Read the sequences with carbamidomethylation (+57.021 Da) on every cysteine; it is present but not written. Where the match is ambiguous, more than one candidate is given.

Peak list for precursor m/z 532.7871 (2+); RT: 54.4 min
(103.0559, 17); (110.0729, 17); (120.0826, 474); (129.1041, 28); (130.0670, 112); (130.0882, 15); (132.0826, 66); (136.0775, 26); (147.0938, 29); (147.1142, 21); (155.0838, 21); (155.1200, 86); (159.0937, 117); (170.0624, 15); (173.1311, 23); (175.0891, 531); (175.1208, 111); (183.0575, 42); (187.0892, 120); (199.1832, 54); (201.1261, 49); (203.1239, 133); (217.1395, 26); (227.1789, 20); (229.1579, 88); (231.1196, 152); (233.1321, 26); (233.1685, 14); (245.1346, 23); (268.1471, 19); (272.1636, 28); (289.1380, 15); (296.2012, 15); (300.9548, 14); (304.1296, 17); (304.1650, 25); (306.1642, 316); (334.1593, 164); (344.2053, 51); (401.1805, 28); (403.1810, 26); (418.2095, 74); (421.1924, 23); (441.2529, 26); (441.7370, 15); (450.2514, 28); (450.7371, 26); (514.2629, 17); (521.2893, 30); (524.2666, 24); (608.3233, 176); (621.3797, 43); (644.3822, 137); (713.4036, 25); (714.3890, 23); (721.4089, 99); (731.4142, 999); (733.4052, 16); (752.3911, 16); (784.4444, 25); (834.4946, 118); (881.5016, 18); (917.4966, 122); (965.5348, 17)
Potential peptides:
* FWSLLNER | near certain, 99%
PTMs: none
Molecular formula: C50H73N13O13
Monoisotopic mass: 1063.5451 Da
Intensity explained: 54%
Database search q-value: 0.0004
Protein's organism: Carnobacterium maltaromaticum
Residues whose order the peaks leave open: none
Fragment matches: {"120.0826": "imm F", "159.0937": "imm W", "173.1311": "int(SL-28)", "175.1208": "y1", "199.1832": "int(LL-28)", "201.1261": "int(SL)", "227.1789": "int(LL)", "304.1650": "y2", "306.1642": "a2", "334.1593": "b2", "401.1805": "y3-17", "403.1810": "b3-18", "418.2095": "y3", "421.1924": "b3", "450.7371": "y7-17^2", "644.3822": "y5", "713.4036": "y6-18", "714.3890": "y6-17", "731.4142": "y6", "917.4966": "y7"}

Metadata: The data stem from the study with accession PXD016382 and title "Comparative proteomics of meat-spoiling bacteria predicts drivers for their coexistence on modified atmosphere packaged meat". The proteins were cleaved with trypsin. Instrument: Q Exactive HF-X; fragmentation: HCD.